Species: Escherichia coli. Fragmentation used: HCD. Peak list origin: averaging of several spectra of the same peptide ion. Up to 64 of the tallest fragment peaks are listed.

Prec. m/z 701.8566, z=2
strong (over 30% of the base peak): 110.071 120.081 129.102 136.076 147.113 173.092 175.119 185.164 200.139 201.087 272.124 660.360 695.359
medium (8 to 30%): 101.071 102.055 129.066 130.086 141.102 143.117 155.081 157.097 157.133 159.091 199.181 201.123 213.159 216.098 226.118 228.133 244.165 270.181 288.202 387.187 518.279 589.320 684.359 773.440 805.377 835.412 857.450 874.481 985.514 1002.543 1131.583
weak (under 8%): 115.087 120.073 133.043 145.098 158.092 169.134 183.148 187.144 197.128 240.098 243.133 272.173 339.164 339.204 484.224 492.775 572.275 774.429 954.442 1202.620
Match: AEAEQTLAALT[+27.9949]EK, almost certain, 99%
Modifications: formylation on T11 | Calculated monoisotopic mass: 1401.6987 Da | Intensity explained: 44% | From protein: UPF0381 protein YfcZ (yfcZ, P0AD33) | Species: Escherichia coli
Peaks accounted for: 101.07: imm. Q; 102.06: imm. E; 129.10: y1-18; 130.09: y1-17; 147.11: y1; 173.09: a2; 201.09: b2; 272.12: b3; 387.19: y3-18; 492.78: y9-18^2; 518.28: y4; 589.32: y5; 660.36: y6; 773.44: y7; 857.45: y8-17; 874.48: y8; 985.51: y9-17; 1002.54: y9; 1131.58: y10; 1202.62: y11